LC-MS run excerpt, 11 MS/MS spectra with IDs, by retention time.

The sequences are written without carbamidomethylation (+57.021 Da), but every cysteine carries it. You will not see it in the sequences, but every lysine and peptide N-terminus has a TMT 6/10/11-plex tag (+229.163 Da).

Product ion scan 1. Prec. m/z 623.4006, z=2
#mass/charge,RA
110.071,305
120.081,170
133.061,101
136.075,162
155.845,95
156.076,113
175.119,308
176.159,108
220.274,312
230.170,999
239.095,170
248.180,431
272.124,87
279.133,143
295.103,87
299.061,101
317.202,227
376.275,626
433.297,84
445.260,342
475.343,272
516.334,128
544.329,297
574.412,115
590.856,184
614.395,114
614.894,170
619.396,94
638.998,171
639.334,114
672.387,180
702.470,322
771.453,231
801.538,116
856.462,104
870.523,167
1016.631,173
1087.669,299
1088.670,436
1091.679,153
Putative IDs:
- SQVGAVVK: 0.99
Error: +0.7 ppm | Precursor neutral mass: 1244.787 Da
Assigned peaks: whole tag (230.170), b1 (317.202), y1 (376.275), b2 (445.260), y2 (475.343), a3 (516.334), b3 (544.329), y3 (574.412), parent-H2O²⁺ (614.395), parent-H2O²⁺ 13C (614.894), b5 (672.387), y5 (702.470), b6 (771.453), y6 (801.538), b7 (870.523)

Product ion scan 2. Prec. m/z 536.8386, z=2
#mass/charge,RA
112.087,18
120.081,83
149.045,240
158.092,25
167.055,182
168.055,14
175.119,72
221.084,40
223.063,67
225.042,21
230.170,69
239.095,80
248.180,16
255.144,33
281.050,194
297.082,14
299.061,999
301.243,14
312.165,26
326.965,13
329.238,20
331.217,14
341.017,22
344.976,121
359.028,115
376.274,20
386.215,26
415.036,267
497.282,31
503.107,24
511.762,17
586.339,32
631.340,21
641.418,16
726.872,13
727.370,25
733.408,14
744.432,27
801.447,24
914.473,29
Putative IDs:
- VVVNLSGR: 0.90
Error: +2.2 ppm | Source protein: Tryptophan synthase beta chain (trpB, A0ABX6NHZ3) | Precursor neutral mass: 1071.663 Da
Assigned peaks: R-NH3 immonium (112.087), y1-NH3 (158.092), y1 (175.119), whole tag (230.170), a1 (301.243), b1 (329.238), b4 (641.418), y7 (744.432)

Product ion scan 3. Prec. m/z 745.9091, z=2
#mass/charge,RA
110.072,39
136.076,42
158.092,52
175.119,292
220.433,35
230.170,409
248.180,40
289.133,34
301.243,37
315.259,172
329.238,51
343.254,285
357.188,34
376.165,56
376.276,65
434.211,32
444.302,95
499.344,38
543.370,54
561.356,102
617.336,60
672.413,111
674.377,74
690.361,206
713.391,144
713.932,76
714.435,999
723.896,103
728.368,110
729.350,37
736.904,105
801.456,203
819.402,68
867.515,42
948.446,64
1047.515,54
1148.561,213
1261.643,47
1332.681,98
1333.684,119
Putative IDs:
- ITVEEPTVSMR: 0.99
Error: +1.6 ppm | Source protein: Large ribosomal subunit assembly factor BipA (typA, A0A6P1ZH34) | Precursor neutral mass: 1489.804 Da
Assigned peaks: y1-NH3 (158.092), y1 (175.119), whole tag (230.170), y2-NH3 (289.133), a1 (315.259), b1 (343.254), y3-NH3 (376.165), b2 (444.302), b3 (543.370), b4 (672.413), y6 (690.361), parent-H2O²⁺ (736.904), b5 (801.456), y7 (819.402), y8 (948.446), y9 (1047.515), y10 (1148.561)

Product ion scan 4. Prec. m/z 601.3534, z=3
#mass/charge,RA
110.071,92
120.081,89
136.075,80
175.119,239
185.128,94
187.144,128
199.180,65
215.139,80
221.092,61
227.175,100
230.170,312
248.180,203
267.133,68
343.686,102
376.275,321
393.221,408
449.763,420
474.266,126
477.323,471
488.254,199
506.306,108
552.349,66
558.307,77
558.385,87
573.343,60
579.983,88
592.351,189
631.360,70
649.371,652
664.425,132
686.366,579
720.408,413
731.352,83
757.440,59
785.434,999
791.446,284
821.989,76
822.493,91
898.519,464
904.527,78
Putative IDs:
- AAADAGVIIAAGDTK: 0.99
Error: +1.8 ppm | Source protein: Hydrogenase expression/formation protein HypE (hypE, A0ABX6NI24) | Precursor neutral mass: 1801.038 Da
Assigned peaks: internal-IA (185.128), internal-II-CO (199.180), internal-II (227.175), whole tag (230.170), y1 (376.275), y2 (477.323), b4 (558.307), y3 (592.351), y4-H2O (631.360), y4 (649.371), b6 (686.366), y5 (720.408), a7 (757.440), b7 (785.434), y6 (791.446), b8 (898.519), y7 (904.527)

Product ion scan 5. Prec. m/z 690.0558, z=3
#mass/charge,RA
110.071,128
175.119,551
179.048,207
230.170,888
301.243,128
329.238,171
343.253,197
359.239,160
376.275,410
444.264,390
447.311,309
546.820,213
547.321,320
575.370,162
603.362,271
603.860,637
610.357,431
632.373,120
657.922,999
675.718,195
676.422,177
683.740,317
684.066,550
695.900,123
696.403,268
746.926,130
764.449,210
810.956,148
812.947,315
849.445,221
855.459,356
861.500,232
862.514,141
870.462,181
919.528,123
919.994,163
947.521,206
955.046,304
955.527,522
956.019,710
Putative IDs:
- VDAFAEKPTYELAR: 0.90
Error: +2.4 ppm | Precursor neutral mass: 2067.146 Da
Assigned peaks: y1 (175.119), whole tag (230.170), a1 (301.243), b1 (329.238), y3 (359.239), b2 (444.264), y8²⁺ (603.860), b7²⁺ (610.357), y12²⁺ (812.947), y7 (849.445), b11²⁺ (855.459), y13²⁺ (870.462), b13²⁺ (947.521)

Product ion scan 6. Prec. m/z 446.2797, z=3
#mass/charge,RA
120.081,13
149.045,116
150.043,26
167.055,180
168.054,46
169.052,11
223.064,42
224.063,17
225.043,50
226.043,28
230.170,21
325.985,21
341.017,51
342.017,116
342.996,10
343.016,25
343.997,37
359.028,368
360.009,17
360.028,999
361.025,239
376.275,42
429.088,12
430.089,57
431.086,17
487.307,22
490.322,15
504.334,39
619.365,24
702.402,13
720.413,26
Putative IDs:
- FLETLQK: 0.90
Error: +0.4 ppm | Source protein: Radical SAM protein (E8L03_00650, A0ABX6NAA5) | Precursor neutral mass: 1335.817 Da
Assigned peaks: F immonium (120.081), whole tag (230.170), y1 (376.275), y2-NH3 (487.307), b2 (490.322), y2 (504.334), b3 (619.365), b4-H2O (702.402), b4 (720.413)

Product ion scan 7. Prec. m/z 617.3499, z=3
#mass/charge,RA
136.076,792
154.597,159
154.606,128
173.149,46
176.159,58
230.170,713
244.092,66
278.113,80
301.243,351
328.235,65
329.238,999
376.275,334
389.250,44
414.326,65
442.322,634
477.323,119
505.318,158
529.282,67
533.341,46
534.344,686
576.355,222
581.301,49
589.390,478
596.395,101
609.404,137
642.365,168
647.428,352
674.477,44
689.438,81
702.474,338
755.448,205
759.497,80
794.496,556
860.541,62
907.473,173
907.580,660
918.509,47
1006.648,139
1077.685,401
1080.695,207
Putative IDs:
- SPDIIYNELAEK: 0.99
Error: +2.2 ppm | Precursor neutral mass: 1849.028 Da
Assigned peaks: Y immonium (136.076), whole tag (230.170), y1 (376.275), y2 (505.318), b3 (529.282), y3 (576.355), b4 (642.365), y4 (689.438), b5 (755.448), b6 (918.509)

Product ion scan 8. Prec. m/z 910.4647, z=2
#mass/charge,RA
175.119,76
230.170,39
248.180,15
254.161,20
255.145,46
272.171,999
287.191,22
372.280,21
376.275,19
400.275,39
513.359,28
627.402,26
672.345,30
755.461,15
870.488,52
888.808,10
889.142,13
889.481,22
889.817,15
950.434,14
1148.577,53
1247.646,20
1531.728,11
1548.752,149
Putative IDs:
- GILNGADYDVWDPR: 0.99
Error: +2.5 ppm | Source protein: Glycogen synthase (glgA, A0ABX6NBJ3) | Precursor neutral mass: 1818.915 Da
Assigned peaks: y1 (175.119), whole tag (230.170), y2-H2O (254.161), y2-NH3 (255.145), y2 (272.171), b1 (287.191), a2 (372.280), b2 (400.275), b3 (513.359), b4 (627.402), y5 (672.345), b6 (755.461), b7 (870.488), y7 (950.434), b9 (1148.577), b10 (1247.646), b12-NH3 (1531.728), b12 (1548.752)

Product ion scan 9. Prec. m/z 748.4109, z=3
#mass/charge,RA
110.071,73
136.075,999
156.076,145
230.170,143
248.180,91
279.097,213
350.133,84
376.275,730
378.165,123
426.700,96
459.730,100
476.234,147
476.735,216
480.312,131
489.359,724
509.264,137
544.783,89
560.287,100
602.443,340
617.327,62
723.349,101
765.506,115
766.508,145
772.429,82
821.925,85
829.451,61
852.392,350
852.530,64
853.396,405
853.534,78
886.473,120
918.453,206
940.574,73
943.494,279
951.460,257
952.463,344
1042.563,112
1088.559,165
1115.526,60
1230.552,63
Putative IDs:
- NCLSVDVAIVGGGPSGLTAAR: 0.90
Error: +7.4 ppm | Source protein: Thiamine thiazole synthase (thi4, A0A6P1ZGD2) | Precursor neutral mass: 2242.211 Da
Assigned peaks: whole tag (230.170), b3 (617.327), y8 (772.429), y9 (829.451), y10 (886.473), b6 (918.453), y11 (943.494), y12 (1042.563), b8 (1088.559)
Probable second peptide in the scan: DNTYEVYDASSYILK (3+), giving y1 (376.275), y2 (489.359), b3 (560.287), y3 (602.443), b4 (723.349), y4 (765.506), b5 (852.392), b6 (951.460)

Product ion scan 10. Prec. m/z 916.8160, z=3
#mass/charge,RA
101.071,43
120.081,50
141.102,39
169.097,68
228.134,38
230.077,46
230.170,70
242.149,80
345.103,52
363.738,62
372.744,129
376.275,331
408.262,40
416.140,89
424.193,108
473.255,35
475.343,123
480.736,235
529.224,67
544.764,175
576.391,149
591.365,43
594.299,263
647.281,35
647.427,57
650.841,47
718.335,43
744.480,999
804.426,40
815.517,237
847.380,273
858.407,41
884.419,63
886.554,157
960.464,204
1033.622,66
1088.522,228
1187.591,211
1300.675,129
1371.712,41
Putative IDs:
- QDMNEIQVLADNDFAAPATVK: 0.99
Error: +2.0 ppm | Source protein: HlyD family efflux transporter periplasmic adaptor subunit (DQK91_13225, A0A6P1ZES9) | Precursor neutral mass: 2747.426 Da
Assigned peaks: Q immonium (101.071), F immonium (120.081), internal-AP-CO (141.102), internal-AP (169.097), internal-QV (228.134), internal-DN (230.077), whole tag (230.170), internal-IQ (242.149), internal-DND (345.103), y5-H2O²⁺ (363.738), y5²⁺ (372.744), y1 (376.275), y6²⁺ (408.262), internal-ADND (416.140), b2 (473.255), y2 (475.343), y3 (576.391), y4 (647.427), b4 (718.335), y5 (744.480), y6 (815.517), b5 (847.380), y7 (886.554), b6 (960.464), y8 (1033.622), b7 (1088.522), b8 (1187.591), b9 (1300.675), b10 (1371.712)

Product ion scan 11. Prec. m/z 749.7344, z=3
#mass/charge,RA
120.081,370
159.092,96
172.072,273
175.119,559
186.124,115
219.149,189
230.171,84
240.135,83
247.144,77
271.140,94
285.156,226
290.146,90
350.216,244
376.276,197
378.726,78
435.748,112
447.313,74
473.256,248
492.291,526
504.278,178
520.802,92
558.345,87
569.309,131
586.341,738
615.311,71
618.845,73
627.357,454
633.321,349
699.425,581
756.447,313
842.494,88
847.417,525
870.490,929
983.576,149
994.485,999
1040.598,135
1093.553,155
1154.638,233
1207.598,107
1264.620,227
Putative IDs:
- DQLLGNLGNVFVDETLDR: 0.99
Error: +3.0 ppm | Source protein: histidine kinase (DQK91_00690, A0A6P1ZL03) | Precursor neutral mass: 2246.181 Da
Assigned peaks: F immonium (120.081), internal-GN (172.072), y1 (175.119), internal-VF-CO (219.149), whole tag (230.171), internal-VF (247.144), internal-GNV (271.140), internal-LGN (285.156), y2 (290.146), b2 (473.256), y4 (504.278), a3 (558.345), b3-NH3 (569.309), b3 (586.341), y5-H2O (615.311), y5 (633.321), b4 (699.425), b5 (756.447), a6 (842.494), y7 (847.417), b6 (870.490), b7 (983.576), y8 (994.485), b8 (1040.598), y9 (1093.553), b9 (1154.638), y10 (1207.598), y11 (1264.620)

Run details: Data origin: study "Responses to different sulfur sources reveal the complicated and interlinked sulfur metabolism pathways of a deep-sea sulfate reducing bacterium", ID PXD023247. This one is from Oceanidesulfovibrio marinus. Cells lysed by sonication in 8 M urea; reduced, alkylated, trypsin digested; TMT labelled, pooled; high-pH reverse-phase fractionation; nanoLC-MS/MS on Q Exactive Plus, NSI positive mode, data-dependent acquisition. Recorded for this sample: run type: fraction series; strain: CS1; material: cells. Enzyme used for proteolysis: trypsin. Instrument used: Q Exactive Plus. Fragmentation used: HCD.